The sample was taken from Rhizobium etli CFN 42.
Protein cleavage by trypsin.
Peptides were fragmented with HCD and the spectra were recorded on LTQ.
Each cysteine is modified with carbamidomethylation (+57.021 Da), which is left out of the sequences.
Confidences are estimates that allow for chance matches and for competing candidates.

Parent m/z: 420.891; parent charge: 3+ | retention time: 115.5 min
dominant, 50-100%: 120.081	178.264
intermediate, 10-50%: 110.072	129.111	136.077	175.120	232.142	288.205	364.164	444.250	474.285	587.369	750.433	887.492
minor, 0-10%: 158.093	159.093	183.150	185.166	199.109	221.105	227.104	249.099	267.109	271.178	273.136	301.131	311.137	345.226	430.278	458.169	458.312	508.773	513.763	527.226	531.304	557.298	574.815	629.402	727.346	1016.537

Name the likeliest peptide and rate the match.
FPEHYLWLR [secure, 99%]

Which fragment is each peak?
{"120.081": "imm F", "750.433": "y5", "474.285": "y3", "444.250": "y6 2+", "110.072": "imm H", "587.369": "y4", "175.120": "y1", "136.077": "imm Y", "887.492": "y6", "288.205": "y2", "364.164": "internal PEH", "557.298": "y8 2+", "199.109": "internal PE-CO", "159.093": "imm W", "267.109": "internal EH", "249.099": "internal EH-H2O", "1016.537": "y7", "301.131": "internal HY", "527.226": "internal PEHY", "158.093": "y1-NH3", "508.773": "y7 2+", "271.178": "y2-NH3", "273.136": "internal HY-CO", "227.104": "internal PE"}

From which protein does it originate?
Probable glycosyl hydrolase, lysozyme protein (RHE_CH01426, Q2KAA7), residues 187 to 195.

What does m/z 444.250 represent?
What appears at m/z 444.250 is y6 2+, namely the last 6 residues (HYLWLR), charge 2+.

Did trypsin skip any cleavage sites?
None.